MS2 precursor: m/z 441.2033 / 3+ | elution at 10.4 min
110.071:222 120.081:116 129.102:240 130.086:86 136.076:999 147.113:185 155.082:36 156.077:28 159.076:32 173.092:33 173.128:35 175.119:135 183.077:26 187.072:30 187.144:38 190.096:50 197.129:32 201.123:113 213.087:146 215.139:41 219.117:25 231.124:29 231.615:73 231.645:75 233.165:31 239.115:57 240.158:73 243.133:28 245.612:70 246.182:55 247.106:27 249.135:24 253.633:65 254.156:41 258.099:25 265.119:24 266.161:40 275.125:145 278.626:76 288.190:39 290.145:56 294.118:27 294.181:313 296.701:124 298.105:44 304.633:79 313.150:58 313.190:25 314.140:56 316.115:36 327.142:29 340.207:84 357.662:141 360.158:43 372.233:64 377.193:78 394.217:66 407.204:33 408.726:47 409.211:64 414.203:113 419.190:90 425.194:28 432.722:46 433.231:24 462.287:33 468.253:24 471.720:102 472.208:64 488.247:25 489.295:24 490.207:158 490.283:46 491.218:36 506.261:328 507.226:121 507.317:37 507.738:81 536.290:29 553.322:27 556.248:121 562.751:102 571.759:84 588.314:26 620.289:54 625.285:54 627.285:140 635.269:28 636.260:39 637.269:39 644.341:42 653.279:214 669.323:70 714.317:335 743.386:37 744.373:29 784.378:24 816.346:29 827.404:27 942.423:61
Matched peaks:
  147.11 y1 +K
  294.18 y2 +F
  409.21 y3 +D
  506.26 y4 +P
  253.63 y4++
  669.32 y5 +Y
  275.13 b2 +HH
  490.21 b4 +SQ
  245.61 b4++
  653.28 b5 +Y
  327.14 b5++
  816.35 b6 +Y
  129.10 y1-H2O
  130.09 y1-NH3
  488.25 y4-H2O
  942.42 y7-H2O
  471.72 y7-H2O++
  472.21 b4-H2O
  635.27 b5-H2O
  636.26 b5-NH3
  625.29 a5
  213.09 internal-PD
  360.16 internal-PDF
  110.07 H immonium
  120.08 F immonium
  136.08 Y immonium
Best match: HHSQYYPDFK (confidence 99%)
Chemical formula: C62H80N16O17 | Theoretical neutral mass: 1320.5887 Da | Cleavages seen: 7 of 9 | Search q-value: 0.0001
Probable second peptide in the scan: KHQLLEADISAHEDR/4 at m/z 441.23, with y1 175.12, b2 266.16, y2 290.15, b3 394.22, y3 419.19, y4 556.25, y5 627.29, y6 714.32, y7 827.40

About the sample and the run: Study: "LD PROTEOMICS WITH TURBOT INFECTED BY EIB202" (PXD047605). Sample: Scophthalmus maximus. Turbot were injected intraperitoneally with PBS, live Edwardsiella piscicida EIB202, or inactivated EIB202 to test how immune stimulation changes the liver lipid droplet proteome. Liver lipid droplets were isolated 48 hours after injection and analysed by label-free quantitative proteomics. Recorded for this sample: material: liver lipid droplets; time: 48 hours post-injection; treatment: PBS injection (control). Digestion of the proteins employed trypsin. Note that the data were acquired on Q Exactive HF with HCD fragmentation.